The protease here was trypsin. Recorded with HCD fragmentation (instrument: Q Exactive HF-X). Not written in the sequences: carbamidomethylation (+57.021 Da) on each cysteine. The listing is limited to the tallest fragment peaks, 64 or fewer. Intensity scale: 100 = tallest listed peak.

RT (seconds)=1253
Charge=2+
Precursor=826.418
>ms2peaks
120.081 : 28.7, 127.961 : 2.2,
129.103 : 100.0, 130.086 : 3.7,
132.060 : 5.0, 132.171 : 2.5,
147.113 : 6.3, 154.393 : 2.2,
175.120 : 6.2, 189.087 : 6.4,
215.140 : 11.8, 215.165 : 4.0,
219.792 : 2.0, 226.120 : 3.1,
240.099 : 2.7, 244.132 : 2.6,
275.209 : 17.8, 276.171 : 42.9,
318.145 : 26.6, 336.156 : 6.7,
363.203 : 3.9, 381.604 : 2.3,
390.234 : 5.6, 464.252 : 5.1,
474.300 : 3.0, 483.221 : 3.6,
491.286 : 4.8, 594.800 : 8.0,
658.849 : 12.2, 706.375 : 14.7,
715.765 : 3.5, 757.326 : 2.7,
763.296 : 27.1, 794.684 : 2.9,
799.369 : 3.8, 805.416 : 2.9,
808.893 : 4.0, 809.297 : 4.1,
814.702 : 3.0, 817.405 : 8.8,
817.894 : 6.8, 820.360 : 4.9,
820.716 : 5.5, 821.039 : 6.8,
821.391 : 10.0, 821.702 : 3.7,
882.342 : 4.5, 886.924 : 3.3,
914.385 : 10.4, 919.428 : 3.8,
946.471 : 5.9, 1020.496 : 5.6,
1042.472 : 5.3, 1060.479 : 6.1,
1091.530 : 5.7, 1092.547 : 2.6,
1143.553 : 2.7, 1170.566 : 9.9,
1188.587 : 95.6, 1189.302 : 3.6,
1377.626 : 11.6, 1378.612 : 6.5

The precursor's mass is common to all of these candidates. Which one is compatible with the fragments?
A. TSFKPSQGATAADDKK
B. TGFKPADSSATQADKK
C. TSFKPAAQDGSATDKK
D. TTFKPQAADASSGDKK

Best fit: C

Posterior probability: 0.99
Peak labels: y1-H2O at 129.10, y12 at 1188.59, internal FK at 276.17, Imm-F at 120.08, b3-H2O at 318.15, y2 at 275.21, y7 at 706.38, y13++ at 658.85, b14 at 1377.63, y8 at 821.39, y12-H2O at 1170.57, prec-H2O++ at 817.41, y12++ at 594.80, prec-NH3++ at 817.89, b3 at 336.16, b2 at 189.09, y1 at 147.11, b9 at 946.47, y11 at 1091.53, y10 at 1020.50, y3 at 390.23, b4 at 464.25, y4 at 491.29, internal SFK at 363.20, y1-NH3 at 130.09, internal PAAQD at 483.22, b12-H2O at 1143.55